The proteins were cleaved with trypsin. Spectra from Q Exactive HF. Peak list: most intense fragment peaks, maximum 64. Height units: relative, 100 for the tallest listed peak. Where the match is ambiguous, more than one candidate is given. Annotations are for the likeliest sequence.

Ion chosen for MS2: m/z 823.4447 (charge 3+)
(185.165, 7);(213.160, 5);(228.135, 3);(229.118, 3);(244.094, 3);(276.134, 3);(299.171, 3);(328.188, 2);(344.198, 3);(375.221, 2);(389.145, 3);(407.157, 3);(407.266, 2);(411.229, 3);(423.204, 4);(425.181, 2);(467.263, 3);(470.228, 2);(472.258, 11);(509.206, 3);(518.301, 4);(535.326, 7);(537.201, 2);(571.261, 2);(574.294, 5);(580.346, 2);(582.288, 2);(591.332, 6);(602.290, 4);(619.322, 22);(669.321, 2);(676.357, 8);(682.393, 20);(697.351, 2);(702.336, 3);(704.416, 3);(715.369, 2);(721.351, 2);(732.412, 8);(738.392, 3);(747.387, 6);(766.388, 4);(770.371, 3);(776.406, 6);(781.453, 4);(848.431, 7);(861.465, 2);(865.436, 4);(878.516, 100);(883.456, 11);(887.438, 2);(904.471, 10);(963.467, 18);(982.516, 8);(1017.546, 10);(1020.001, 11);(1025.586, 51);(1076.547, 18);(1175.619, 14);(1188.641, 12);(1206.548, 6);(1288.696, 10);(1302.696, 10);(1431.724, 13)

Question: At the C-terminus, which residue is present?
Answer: K = lysine.

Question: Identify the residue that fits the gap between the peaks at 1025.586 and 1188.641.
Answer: That is a gap of 163.055, so it matches tyrosine (Y) (residue mass 163.063).

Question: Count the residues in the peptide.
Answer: It contains 20 residues.

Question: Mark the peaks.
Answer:
* 407.266 = y(3)
* 535.326 = y(4)
* 682.393 = y(5)
* 878.516 = y(7)
* 1025.586 = y(8)
* 1188.641 = y(9)
* 1302.696 = y(10)
* 1431.724 = y(11)
* 669.321 = b(6)
* 518.301 = y(4)-NH3
* 1175.619 = y(19)-NH3²⁺
* 185.165 = LV-CO internal
* 213.160 = LV internal
* 229.118 = VE internal
* 244.094 = EN internal
* 276.134 = FQ internal
* 344.198 = FPV internal
* 389.145 = ENY-H2O internal
* 407.157 = ENY internal
* 423.204 = FQF internal
* 425.181 = NYF internal
* 472.258 = PVFQ internal
* 619.322 = PVFQF internal
* 732.412 = PVFQFL internal

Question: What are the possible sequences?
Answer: TLTHSERLVENYFPVFQFLK [probable, 90%]
Looks chimeric with: GVAALTSDPAVQAIVLDTASDVLDK, charge 3, m/z 823.78; its peaks: b(3) 228.135, b(4) 299.171, y(6) 676.357, b(8) 715.369, y(7) 747.387, b(10) 883.456, y(9) 963.467, y(10) 1076.547, y(12) 1288.696